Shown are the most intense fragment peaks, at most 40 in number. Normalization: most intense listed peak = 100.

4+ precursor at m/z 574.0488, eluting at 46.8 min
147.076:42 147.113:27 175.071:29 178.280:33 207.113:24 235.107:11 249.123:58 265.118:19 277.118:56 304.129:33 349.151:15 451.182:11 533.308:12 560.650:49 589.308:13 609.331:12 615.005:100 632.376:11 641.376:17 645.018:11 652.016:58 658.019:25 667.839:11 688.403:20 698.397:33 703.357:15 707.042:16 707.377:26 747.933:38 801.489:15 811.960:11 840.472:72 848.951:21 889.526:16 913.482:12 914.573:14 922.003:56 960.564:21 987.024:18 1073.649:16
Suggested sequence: SSFEYGQVNHALAAAMRTLVK
P(correct): 0.99
PTMs: none
Molecular formula: C101H161N29O30S
Share of listed intensity explained: 75%
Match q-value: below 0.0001
Measured neutral mass: 2292.166 Da
What each peak is: 147.113 (y1), 889.526 (y8), 960.564 (y9), 1073.649 (y10), 641.376 (y12 2+), 698.397 (y13 2+), 747.933 (y14 2+), 811.960 (y15 2+), 840.472 (y16 2+), 560.650 (y16 3+), 922.003 (y17 2+), 615.005 (y17 3+), 658.019 (y18 3+), 707.042 (y19 3+), 175.071 (b2), 451.182 (b4), 632.376 (y12-H2O 2+), 913.482 (y17-NH3 2+), 304.129 (b3-H2O), 147.076 (a2), 207.113 (int(SF-CO)), 235.107 (int(SF)), 249.123 (int(FE-CO)), 277.118 (int(FE)), 349.151 (int(YGQ)), 707.377 (y19 3+ isotope)

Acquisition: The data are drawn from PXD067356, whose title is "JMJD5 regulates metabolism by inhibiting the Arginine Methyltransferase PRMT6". The study's record names Homo sapiens and Mus musculus. PAC digest on HILIC beads (KingFisher) with trypsin; nanoLC on 25 cm Aurora C18 column, 70 min gradient; Orbitrap Fusion Lumos, DIA mode (45 windows). The sample: genotype: JMJD5 catalytically dead mutant. Proteins were proteolysed with trypsin. Mass spectrometer Orbitrap Fusion Lumos, fragmentation HCD.